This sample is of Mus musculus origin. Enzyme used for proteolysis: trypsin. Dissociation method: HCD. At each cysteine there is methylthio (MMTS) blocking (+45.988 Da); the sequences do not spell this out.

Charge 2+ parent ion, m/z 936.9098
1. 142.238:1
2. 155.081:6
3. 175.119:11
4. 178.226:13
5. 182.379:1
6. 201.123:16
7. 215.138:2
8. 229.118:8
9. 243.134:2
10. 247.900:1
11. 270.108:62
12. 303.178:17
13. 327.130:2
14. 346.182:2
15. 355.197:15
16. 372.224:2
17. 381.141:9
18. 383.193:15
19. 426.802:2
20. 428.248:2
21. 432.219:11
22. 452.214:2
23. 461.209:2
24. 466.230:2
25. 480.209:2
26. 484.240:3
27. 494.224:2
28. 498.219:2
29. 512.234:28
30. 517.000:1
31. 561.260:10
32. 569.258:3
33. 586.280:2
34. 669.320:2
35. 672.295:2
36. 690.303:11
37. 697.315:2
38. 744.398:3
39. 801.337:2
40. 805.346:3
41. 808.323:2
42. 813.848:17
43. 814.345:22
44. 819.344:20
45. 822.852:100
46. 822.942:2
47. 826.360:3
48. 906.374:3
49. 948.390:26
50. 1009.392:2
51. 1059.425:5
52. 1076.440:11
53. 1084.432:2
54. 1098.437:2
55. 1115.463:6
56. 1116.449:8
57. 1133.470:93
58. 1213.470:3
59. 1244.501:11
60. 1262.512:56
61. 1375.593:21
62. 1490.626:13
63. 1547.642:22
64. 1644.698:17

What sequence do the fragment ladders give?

The uncharged mass of the precursor at m/z 936.9098 (2+) is 1871.805 Da.

For the y series, read from the C-terminus and start from water plus a proton (19.018):
y1 175.119: +156.101 = R
y2 303.178: +128.059 = Q
y3 432.219: +129.041 = E
y4 561.260: +129.041 = E
y5 690.303: +129.043 = E
y6 819.344: +129.041 = E
y7 948.390: +129.046 = E
y8 1076.440: +128.050 = Q
y9 1133.470: +57.030 = G
y10 1262.512: +129.042 = E
y11 1375.593: +113.081 = L/I
y12 1490.626: +115.033 = D
y13 1547.642: +57.016 = G
y14 1644.698: +97.056 = P
From the last y ion to the intact peptide (MH+): 228.11 = possibly D + L/I, or E + V (order not shown)

For the b series, read from the N-terminus and start from a proton (1.007):
b2 229.118: +228.111 = possibly D + L/I, or E + V, or M + P (order not shown)
b4 383.193: +154.075 = possibly G + P (order not shown)
b5 498.219: +115.026 = D

That gives [228.111]PGDLEGQEEEEEQR; these steps do not settle the rest. Leu and Ile weigh the same, so both are written L.

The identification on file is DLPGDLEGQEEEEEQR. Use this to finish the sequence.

The gap of 228.111 is DL, calculated 228.111.
The whole peptide comes to 1871.802 Da, against 1871.805 measured.

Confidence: 99%
Labelled peaks: y14++ 822.852 | y9+ 1133.470 | PGD internal 270.108 | y10+ 1262.512 | PGDLE internal 512.234 | y7+ 948.390 | y14-NH3++ 814.345 | y13+ 1547.642 | y11+ 1375.593 | y6+ 819.344 | y2+ 303.178 | y14+ 1644.698 | y14-H2O++ 813.848 | a2+ 201.123 | a4+ 355.197 | b4+ 383.193 | y12+ 1490.626 | y5+ 690.303 | y8+ 1076.440 | y1+ 175.119 | y3+ 432.219 | y10-H2O+ 1244.501 | y4+ 561.260 | b2+ 229.118 | y9-NH3+ 1116.449 | PG internal 155.081 | y9-H2O+ 1115.463 | y8-NH3+ 1059.425 | PGDLEG internal 569.258 | LE internal 243.134 | b5+ 498.219 | y5-H2O+ 672.295 | y6-H2O+ 801.337 | LE-CO internal 215.138 | b5-H2O+ 480.209